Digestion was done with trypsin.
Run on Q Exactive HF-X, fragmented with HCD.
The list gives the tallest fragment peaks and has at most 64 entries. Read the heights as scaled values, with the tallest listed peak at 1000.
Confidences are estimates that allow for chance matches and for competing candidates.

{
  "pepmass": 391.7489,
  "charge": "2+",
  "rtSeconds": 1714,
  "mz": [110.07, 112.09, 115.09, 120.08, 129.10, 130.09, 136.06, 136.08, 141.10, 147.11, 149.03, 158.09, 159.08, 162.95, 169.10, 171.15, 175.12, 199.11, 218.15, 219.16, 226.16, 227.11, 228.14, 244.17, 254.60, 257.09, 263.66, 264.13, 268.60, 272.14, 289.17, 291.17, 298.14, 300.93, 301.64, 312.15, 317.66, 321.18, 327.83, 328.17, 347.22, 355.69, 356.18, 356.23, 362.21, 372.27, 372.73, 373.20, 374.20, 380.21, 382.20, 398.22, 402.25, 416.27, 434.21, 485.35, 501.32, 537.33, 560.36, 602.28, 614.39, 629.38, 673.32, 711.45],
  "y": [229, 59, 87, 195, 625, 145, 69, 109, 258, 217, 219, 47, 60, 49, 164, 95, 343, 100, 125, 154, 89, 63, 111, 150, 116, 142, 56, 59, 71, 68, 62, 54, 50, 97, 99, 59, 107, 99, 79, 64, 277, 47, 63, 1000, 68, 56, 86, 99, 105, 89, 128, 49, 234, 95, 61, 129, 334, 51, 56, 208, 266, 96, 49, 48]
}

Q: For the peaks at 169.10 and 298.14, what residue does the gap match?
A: Delta = 129.04; match: glutamate (E) (residue mass 129.04).

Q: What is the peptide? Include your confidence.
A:
1. APELKPK (very strong, 99%)

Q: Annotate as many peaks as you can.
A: y(1)-H2O (129.10) | y(1)-NH3 (130.09) | a(2) (141.10) | y(1) (147.11) | b(2) (169.10) | y(2)-H2O (226.16) | y(2) (244.17) | b(3) (298.14) | y(6)-H2O^2 (347.22) | y(6)^2 (356.23) | y(3) (372.27) | y(4) (485.35) | y(5) (614.39) | y(6) (711.45)

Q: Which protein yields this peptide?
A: YdhG-like domain-containing protein (KIJ07_01085, A0ABS7V0X7, Leuconostoc gelidum), residues 58 to 64 (shared; other genes: 3).

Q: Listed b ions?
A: b2 and b3.